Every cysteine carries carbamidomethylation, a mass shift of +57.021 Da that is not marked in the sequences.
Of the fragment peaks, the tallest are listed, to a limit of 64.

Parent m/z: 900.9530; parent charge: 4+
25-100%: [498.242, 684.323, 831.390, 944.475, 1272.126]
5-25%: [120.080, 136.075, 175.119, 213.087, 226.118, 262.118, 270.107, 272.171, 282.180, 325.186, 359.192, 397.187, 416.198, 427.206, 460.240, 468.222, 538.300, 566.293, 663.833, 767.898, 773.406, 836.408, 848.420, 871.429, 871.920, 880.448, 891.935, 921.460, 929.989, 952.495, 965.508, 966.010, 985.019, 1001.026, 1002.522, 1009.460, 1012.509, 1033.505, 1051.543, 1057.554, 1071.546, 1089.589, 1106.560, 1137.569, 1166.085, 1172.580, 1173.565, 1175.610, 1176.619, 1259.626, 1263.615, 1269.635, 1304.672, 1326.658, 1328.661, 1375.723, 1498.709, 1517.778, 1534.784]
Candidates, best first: no reliable match

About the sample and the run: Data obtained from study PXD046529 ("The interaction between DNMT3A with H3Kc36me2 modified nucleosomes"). Organism of origin: Homo sapiens. The sample: material: recombinant DNMT3A1 (1-427) in complex with H3Kc36me2 nucleosomes; treatment: EDC/sulfo-NHS cross-linking; extract: gel bands above DNMT3A1 1-427, tryptic digest. Protease for the digest: trypsin. MS used: Orbitrap Fusion Lumos.